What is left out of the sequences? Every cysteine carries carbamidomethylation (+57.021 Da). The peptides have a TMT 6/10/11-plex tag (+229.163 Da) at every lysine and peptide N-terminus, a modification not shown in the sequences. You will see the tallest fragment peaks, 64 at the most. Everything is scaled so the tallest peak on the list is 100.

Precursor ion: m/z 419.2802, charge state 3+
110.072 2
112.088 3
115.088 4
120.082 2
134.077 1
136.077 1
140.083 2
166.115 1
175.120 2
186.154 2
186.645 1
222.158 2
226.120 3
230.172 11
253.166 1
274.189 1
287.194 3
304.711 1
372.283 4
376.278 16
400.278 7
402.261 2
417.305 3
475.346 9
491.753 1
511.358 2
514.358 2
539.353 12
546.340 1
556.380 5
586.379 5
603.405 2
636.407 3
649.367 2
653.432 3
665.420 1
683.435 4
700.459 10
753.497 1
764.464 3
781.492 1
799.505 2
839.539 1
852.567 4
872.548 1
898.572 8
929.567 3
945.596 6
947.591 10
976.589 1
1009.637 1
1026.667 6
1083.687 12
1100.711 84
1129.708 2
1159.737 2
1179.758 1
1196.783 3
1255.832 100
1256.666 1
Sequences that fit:
#1 GIRPQVK (99%)
Modifications: only the fixed ones | Formula: C51[13C]8H104N14[15N]2O13 | Mass error: +0.8 ppm | Intensity explained: 51% | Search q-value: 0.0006 | Taxon: Cupriavidus necator | Measured neutral mass: 1254.819 Da
Ions assigned:
y1 +K: 376.278
y2 +V: 475.346
y3 +Q: 603.405
y4 +P: 700.459
b1 +G: 287.194
b2 +I: 400.278
b3 +R: 556.380
b4 +P: 653.432
b5 +Q: 781.492
y3-NH3: 586.379
y4-NH3: 683.435
y5-NH3: 839.539
b3-NH3: 539.353
b4-NH3: 636.407
b5-NH3: 764.464
a2: 372.283
a5: 753.497
parent: 1255.832
Imm-R-NH3: 112.088
whole tag: 230.172

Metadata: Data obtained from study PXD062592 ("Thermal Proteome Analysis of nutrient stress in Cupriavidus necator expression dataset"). Material from Cupriavidus necator H16 was analysed. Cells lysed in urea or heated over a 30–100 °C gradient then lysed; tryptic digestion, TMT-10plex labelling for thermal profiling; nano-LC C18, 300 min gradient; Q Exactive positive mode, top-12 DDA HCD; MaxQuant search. Conditions of this sample: strain: H16; material: cells. enzyme=trypsin. Recorded on Q Exactive. Fragments with a clear isotope pattern were recalculated as singly charged ions.